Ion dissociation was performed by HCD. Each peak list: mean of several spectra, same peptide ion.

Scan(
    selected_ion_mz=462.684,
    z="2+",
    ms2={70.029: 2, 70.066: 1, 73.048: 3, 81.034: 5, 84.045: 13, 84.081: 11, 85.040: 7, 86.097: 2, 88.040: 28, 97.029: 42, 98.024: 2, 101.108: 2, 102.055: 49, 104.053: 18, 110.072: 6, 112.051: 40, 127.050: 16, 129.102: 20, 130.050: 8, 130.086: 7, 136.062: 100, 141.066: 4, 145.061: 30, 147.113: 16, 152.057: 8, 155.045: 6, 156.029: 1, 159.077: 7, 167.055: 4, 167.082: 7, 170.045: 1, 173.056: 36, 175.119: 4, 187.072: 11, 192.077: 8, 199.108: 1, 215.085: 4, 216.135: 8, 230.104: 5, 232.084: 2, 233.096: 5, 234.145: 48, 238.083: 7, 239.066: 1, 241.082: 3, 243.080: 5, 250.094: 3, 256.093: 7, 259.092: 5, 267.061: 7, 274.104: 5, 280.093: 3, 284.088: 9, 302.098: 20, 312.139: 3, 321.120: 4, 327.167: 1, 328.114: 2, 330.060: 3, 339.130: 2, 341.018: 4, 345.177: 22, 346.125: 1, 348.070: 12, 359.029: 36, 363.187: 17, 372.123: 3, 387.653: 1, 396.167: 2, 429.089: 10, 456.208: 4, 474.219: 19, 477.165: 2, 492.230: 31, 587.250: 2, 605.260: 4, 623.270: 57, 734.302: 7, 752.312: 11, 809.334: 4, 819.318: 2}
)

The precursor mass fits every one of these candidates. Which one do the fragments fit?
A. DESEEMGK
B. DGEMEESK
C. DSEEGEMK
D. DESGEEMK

Option: B; peptide: DGEMEESK. Matching b and y ions: 2 for A, 10 for B, 2 for C and 2 for D.

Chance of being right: 0.99
Explained peaks: immonium E-H2O 84.045, immonium K-NH3 84.081, a1 88.040, immonium K 101.108, immonium E 102.055, immonium M 104.053, y1-H2O 129.102, y1-NH3 130.086, a2 145.061, y1 147.113, b2-H2O 155.045, int(GE-CO) 159.077, b2 173.056, int(GE) 187.072, y2-H2O 216.135, y2 234.145, int(EE-H2O) 241.082, int(EE) 259.092, a3 274.104, b3-H2O 284.088, b3 302.098, y5(2+) 312.139, int(EES-H2O) 328.114, y3-H2O 345.177, int(EES) 346.125, y3 363.187, y7-H2O(2+) 396.167, y4-H2O 474.219, int(MEES) 477.165, y4 492.230, y5-H2O 605.260, y5 623.270, y6-H2O 734.302, y6 752.312, y7 809.334